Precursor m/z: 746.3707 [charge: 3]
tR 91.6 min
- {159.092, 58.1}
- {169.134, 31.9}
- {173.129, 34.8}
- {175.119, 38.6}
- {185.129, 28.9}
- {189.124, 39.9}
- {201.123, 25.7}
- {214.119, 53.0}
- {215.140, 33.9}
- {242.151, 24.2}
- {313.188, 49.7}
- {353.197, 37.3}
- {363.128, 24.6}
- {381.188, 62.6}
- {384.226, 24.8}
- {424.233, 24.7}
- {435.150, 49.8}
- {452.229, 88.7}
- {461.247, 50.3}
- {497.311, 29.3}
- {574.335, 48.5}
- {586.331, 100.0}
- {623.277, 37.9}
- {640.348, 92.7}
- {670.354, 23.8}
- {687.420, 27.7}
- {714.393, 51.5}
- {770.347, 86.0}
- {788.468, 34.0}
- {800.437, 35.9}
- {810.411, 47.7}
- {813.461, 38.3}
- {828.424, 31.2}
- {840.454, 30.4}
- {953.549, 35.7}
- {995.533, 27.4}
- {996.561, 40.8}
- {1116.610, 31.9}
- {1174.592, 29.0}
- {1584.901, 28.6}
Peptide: AAAVAQGTSAPGPEGGGAFPPWALG - fairly high, 90%
PTMs: none; Chemical formula: C101H149N27O31; Error: -0.5 ppm; Bonds covered: 7 of 24; From protein: Zinc finger protein 444 (Zfp444, Q3TDV8); Position in protein: 307-331; Protein's organism: Mus musculus; Neutral mass: 2236.090 Da
Peak annotations: [(640.348, "y6"), (452.229, "PPWA internal"), (159.092, "W immonium"), (214.119, "b3"), (313.188, "b4"), (810.411, "b10-H2O"), (189.124, "y2"), (828.424, "b10"), (384.226, "b5"), (242.151, "y3-H2O"), (670.354, "b8")]
Probable second peptide in the scan: GLVREDAVLYLLEIPKGETVTILAQSR (4+), giving y1 175.119, y4 461.247, y5 574.335, y6 687.420, y7 788.468, b9 953.549, b10 1116.610, b14 1584.901

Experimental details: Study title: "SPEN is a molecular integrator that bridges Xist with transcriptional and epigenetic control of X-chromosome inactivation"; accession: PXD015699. The sample material stems from Mus musculus. Sample conditions: material: nuclear extract; extract: GFP-trap immunoprecipitate. Protein digestion was performed with trypsin. Recorded with HCD fragmentation (instrument: Q Exactive HF-X).